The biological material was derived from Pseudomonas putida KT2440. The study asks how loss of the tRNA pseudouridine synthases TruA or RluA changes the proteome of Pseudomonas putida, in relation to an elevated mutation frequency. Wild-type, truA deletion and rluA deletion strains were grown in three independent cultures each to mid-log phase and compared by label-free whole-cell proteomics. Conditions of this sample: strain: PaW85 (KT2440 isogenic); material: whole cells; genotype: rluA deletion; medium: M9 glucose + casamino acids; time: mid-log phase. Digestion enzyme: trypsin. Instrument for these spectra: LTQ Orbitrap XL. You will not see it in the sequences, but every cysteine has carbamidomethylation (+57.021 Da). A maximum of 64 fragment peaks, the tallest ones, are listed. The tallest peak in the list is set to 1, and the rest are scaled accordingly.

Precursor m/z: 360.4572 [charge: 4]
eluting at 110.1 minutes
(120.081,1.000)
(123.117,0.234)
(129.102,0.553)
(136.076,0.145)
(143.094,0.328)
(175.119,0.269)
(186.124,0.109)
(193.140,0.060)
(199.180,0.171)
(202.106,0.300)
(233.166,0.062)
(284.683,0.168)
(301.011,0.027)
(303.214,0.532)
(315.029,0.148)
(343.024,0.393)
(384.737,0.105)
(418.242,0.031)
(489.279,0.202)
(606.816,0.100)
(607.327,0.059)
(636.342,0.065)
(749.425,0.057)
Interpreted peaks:
120.081,imm(F)
303.214,y2
175.119,y1
489.279,y4
199.180,a2
136.076,imm(Y)
186.124,int GK
606.816,y10 2+
636.342,y5
749.425,y6
418.242,y3
Candidates:
1) IIGKYDLFADKR (0.99)
Modifications: none
Error: +1.2 ppm
From protein: Exopolysaccharide transport protein (PP_3127, Q88I74)
Organism: Pseudomonas putida
Observed mass: 1437.800 Da
Order taken from the database: G3-D6